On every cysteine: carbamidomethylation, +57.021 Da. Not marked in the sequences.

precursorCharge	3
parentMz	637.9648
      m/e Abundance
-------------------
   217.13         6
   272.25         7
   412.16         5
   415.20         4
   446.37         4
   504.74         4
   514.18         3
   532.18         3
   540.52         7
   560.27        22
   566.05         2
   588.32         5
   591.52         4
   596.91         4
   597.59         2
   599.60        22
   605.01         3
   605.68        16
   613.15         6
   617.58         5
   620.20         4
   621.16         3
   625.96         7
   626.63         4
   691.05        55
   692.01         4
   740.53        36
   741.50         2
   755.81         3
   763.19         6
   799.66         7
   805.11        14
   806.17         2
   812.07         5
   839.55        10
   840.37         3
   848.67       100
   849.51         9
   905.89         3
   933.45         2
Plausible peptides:
* TDSEVTSLAASSPARS[Phospho]PR (0.65)
* TDSEVTSLAASS[Phospho]PARSPR (0.30)
* TDSEVTSLAAS[Phospho]SPARSPR (0.05)
The peaks do not settle the modification site.
Measured neutral mass: 1910.873 Da
Marked peaks, assuming the first:
b2 217.13
y2 272.25
b4-H2O 415.20
b5-H2O 514.18
b5 532.18
y10 2+ 540.52
y16-H2O 3+ 560.27
y12-H3PO4 2+ 591.52
y11 2+ 596.91
prec-H3PO4 3+ 605.68
y13 2+ 691.05
y14 2+ 740.53
y16-H3PO4 2+ 799.66
y15 2+ 805.11
y8-H3PO4 or y16-H2O 2+ 839.55
y16 2+ 848.67
y17 2+ 905.89

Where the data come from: The sample was sourced from Arabidopsis thaliana. Experimental condition: material: guard cell protoplasts; extract: phosphopeptides (HAMMOC enrichment). Digestion of the proteins employed trypsin. Acquired on LTQ Orbitrap. Fragment m/z values are accurate only to about 0.5.